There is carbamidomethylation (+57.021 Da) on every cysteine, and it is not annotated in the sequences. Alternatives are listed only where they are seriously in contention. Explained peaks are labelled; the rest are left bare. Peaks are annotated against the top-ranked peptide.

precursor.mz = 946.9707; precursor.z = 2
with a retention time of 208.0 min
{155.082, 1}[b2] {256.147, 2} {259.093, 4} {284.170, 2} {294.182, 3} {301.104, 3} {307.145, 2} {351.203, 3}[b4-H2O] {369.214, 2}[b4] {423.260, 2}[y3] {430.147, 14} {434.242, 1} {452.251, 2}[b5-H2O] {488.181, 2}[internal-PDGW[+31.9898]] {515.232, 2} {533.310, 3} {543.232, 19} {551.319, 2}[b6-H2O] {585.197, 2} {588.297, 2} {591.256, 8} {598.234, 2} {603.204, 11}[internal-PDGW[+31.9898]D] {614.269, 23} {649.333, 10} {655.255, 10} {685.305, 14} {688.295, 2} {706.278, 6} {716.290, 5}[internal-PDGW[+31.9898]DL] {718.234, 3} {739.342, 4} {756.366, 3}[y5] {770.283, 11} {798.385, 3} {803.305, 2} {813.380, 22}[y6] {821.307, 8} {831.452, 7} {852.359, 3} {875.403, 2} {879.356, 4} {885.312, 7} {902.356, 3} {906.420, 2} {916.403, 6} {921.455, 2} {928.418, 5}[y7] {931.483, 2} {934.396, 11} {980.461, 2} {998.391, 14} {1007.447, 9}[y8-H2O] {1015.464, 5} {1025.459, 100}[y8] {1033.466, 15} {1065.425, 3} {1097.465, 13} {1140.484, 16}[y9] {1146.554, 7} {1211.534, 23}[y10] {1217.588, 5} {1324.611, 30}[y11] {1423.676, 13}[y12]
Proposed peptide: GPLTTVLADPDGW[+31.9898]DLYK (85%)
Formula: C86H129N19O29
Monoisotopic mass: 1891.9204 Da
Intensity explained: 47%
Backbone bonds with an ion: 11 of 16
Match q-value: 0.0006
Source protein: p97 protein (BN1205_055600, B9QIN9)
Protein positions: 719-735
Residues the ladder does not order: G1-P2, L3-T4, W13-D14, L15-K17

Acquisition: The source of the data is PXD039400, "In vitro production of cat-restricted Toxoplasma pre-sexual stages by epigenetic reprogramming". Organisms in this study: Homo sapiens and Toxoplasma gondii RH. Recorded for this sample: strain: RH AP2XII-1 mAID / AP2XI-2 mAID; material: infected human foreskin fibroblast cells; genotype: AP2XII-1 and AP2XI-2 conditional double knockdown (auxin-inducible degron); treatment: indole-3-acetic acid (AP2 depletion); time: 48 h; medium: DMEM with 10% fetal bovine serum. Digestion protease: trypsin. Measurements were performed with Q Exactive HF as the instrument.